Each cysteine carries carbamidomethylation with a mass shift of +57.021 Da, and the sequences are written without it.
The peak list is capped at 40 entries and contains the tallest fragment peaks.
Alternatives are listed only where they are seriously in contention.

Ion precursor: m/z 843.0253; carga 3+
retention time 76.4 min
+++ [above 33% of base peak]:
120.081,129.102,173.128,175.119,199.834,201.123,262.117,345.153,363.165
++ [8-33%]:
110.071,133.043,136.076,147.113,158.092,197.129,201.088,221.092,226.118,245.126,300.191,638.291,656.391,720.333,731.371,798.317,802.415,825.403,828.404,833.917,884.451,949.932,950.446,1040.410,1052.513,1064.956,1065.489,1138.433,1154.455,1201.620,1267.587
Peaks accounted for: [(120.081, "immonium F"), (133.043, "immonium C(cam)"), (136.076, "immonium Y"), (158.092, "y1-NH3"), (175.119, "y1"), (262.117, "b2"), (345.153, "b3-H2O"), (363.165, "b3"), (638.291, "y5"), (798.317, "y6"), (1040.410, "y8"), (1154.455, "y9")]
First choice: FNTMPFTFCNLNNQCNYADR, 0.90
Molecular formula: C108H155N31O34S3
Calculated monoisotopic mass: 2526.0515 Da
Mass error: +1.0 ppm
Stretches of unproven order: F1-N2, M4-L11, N13-Q14, N16-D19

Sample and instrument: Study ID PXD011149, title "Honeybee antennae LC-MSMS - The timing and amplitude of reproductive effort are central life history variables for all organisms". The analysed material came from Apis mellifera. enzyme=trypsin. The measurements were made on Q Exactive.